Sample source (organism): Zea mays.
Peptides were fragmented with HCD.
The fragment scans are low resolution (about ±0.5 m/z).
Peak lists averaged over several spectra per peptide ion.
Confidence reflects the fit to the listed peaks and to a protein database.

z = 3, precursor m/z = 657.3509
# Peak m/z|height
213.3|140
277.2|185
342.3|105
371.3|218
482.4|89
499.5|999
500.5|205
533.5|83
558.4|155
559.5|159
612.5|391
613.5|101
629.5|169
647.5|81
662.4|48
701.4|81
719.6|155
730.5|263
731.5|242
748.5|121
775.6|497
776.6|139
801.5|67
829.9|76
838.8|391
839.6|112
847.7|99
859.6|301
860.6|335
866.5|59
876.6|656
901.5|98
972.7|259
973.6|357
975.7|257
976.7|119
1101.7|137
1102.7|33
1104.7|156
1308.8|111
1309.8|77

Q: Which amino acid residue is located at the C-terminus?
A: Lysine, symbol K.

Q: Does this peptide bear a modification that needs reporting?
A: No, there is none to report.

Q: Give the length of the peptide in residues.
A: 16 residues long.

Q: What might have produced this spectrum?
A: YLQQEGFEVTYLPVRK (0.99)

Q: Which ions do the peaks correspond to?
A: 277.2 b2; 482.4 y4-NH3; 499.5 y4; 500.5 y4 isotope; 612.5 y5; 613.5 y5 isotope; 662.4 b5; 701.4 b6-H2O; 719.6 y12++ or b6; 775.6 y6; 776.6 y6 isotope; 847.7 y14++; 859.6 y7-NH3; 866.5 b7; 876.6 y7; 975.7 y8; 976.7 y8 isotope; 1104.7 y9; 1308.8 y11; 1309.8 y11 isotope

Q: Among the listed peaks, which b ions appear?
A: b2, b5 and b7.

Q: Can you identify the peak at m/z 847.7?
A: The ion observed at m/z 847.7 is y14++. It represents the last 14 residues (QQEGFEVTYLPVRK), charge 2+.

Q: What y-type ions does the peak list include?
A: y4, y5, y6, y7, y8, y9, y11 and y14.